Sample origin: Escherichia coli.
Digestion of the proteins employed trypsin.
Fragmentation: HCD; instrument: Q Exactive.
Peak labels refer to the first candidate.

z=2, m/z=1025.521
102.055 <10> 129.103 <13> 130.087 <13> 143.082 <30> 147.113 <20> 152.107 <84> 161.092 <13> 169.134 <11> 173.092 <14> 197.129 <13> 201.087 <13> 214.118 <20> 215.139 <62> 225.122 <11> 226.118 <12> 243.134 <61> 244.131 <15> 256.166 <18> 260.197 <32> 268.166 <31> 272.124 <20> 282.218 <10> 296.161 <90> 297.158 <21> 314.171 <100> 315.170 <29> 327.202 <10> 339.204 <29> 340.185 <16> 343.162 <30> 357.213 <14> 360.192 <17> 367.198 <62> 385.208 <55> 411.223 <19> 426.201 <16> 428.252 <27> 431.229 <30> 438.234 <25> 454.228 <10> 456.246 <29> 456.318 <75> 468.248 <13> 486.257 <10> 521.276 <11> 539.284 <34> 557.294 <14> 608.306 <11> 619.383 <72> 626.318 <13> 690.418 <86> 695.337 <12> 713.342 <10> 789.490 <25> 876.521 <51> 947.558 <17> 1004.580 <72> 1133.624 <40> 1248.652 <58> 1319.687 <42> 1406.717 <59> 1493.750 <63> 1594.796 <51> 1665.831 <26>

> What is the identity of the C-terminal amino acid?
Lysine, symbol K.

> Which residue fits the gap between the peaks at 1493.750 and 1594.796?
Gap of 101.046 observed, consistent with residue mass 101.048 for threonine (T).

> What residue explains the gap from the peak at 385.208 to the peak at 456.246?
That is a gap of 71.038, so it matches alanine (A) (residue mass 71.037).

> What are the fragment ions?
102.055: a1, 129.103: y1-H2O, 130.087: y1-NH3, 143.082: int AA, 147.113: y1, 173.092: int AT, 214.118: int AAA, 215.139: a2, 225.122: b2-H2O, 226.118: int AAT-H2O, 243.134: b2, 244.131: int AAT, 256.166: int LAA, 260.197: y2, 296.161: b3-H2O, 314.171: b3, 327.202: int LAAA, 357.213: a4, 360.192: int YK(+68.03), 367.198: b4-H2O, 385.208: b4, 428.252: a5, 431.229: int AYK(+68.03), 438.234: b5-H2O, 456.246: b5, 456.318: y3, 539.284: b6-H2O, 557.294: b6, 619.383: y4, 626.318: b7-H2O, 690.418: y5, 713.342: b8-H2O, 789.490: y6, 876.521: y7, 947.558: y8, 1004.580: y9, 1133.624: y10, 1248.652: y11, 1319.687: y12, 1406.717: y13, 1493.750: y14, 1594.796: y15, 1665.831: y16

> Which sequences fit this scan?
ELAAATSSADEGASVAYK(+68.03)IK
Conf.: almost certain
Close rivals: none

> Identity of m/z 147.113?
Assignment for m/z 147.113: y1, i.e. the last residue (K), charge 1+.

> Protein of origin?
UPF0381 protein YiiS (yiiS, P32162), residues 49 to 68.

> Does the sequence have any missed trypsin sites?
No site was missed.